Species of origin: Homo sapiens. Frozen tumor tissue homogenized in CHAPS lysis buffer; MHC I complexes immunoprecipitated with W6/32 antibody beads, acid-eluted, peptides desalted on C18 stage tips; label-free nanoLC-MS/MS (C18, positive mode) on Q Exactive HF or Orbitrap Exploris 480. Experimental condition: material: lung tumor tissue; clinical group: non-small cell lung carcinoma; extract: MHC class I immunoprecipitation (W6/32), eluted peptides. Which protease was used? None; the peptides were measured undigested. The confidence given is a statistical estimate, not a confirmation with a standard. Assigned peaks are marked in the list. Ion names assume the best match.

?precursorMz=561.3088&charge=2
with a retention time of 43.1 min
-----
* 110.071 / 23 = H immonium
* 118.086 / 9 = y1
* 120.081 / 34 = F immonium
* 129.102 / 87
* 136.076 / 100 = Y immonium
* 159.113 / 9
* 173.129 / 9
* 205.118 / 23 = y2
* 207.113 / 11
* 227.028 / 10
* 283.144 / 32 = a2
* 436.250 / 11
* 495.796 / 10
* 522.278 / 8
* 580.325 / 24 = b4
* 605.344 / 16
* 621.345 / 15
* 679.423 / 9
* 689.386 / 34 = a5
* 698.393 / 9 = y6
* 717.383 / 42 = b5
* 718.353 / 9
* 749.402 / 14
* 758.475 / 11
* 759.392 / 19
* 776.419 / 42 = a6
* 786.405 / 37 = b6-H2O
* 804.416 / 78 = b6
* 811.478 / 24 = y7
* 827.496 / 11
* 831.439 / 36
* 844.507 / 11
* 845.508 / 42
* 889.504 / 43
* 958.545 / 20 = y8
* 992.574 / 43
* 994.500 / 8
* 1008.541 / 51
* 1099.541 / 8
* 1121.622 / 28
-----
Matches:
1. YFIRHSISV | 99%
Modifications: none; Chemical formula: C53H80N14O13; Intensity explained: 50%; Bonds covered: 8 of 8; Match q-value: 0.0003; From protein: Protein sel-1 homolog 3 (SEL1L3, Q68CR1); Position in protein: 160-168; Precursor neutral mass: 1120.603 Da